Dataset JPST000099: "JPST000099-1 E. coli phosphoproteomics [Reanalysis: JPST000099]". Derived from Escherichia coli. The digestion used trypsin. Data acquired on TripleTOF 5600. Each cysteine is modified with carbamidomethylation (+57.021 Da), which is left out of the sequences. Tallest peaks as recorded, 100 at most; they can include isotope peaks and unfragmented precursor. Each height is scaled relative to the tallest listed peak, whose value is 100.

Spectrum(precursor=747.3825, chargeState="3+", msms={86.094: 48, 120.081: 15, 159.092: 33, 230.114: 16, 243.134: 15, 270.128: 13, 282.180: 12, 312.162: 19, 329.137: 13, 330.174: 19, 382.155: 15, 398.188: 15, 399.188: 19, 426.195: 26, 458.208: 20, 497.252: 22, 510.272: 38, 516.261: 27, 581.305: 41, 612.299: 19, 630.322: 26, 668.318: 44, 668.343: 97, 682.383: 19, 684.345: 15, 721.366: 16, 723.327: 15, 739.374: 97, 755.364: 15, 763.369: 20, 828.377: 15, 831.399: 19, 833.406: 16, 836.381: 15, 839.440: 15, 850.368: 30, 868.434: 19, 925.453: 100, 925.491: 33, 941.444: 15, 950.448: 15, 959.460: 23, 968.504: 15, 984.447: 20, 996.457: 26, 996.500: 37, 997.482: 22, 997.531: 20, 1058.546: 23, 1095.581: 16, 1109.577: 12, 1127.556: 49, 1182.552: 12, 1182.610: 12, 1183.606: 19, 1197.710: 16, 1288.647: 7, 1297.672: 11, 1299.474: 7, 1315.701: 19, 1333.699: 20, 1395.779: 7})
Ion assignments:
m/z 86.094: Imm-L/I
m/z 120.081: Imm-F
m/z 159.092: Imm-W
m/z 230.114: ASA internal
m/z 243.134: EL internal
m/z 426.195: b5-H2O
m/z 510.272: y4
m/z 581.305: y5
m/z 612.299: b7-H2O
m/z 630.322: b7
m/z 668.343: y6
m/z 721.366: y7-H2O
m/z 739.374: y7
m/z 828.377: b9-H2O
m/z 925.453: y8
m/z 941.444: b10-H2O
m/z 959.460: b10
m/z 996.500: y9
m/z 1058.546: b11
m/z 1095.581: y10
m/z 1127.556: b12-H2O
m/z 1182.610: y11
m/z 1297.672: b14-H2O
m/z 1315.701: b14
Hits:
1. ADSGLSVSELVSVAWASASTFR (confidence 0.90)
Calculated monoisotopic mass: 2239.1121 Da | Precursor error: +6.1 ppm | Share of listed intensity explained: 54% | Bond coverage: 10 of 21 | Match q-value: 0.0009 | Species: Escherichia coli | Termini: one end was not made by the enzyme